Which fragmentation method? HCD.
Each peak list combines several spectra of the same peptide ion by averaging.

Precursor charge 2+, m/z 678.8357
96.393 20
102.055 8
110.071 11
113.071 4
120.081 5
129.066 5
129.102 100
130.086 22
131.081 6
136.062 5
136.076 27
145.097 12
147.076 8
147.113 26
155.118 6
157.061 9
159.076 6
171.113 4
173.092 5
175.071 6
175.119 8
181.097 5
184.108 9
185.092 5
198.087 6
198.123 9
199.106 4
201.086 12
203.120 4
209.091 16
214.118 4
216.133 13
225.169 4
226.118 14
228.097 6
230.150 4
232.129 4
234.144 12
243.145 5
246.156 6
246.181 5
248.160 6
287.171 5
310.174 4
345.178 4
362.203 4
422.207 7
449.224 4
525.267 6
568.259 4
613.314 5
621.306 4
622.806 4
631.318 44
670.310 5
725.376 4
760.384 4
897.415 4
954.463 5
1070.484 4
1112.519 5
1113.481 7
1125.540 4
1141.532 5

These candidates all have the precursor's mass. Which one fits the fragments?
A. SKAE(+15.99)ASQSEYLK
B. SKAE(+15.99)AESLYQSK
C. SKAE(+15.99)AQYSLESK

B

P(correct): 99%
Fragment matches: 102.055 [immonium E], 129.102 [y1-18], 130.086 [y1-17], 136.076 [immonium Y], 147.113 [y1], 198.123 [b2-18], 199.106 [b2-17], 216.133 [b2], 234.144 [y2], 287.171 [b3], 345.178 [y3-17], 362.203 [y3], 525.267 [y4], 725.376 [y6], 1070.484 [y9], 1141.532 [y10]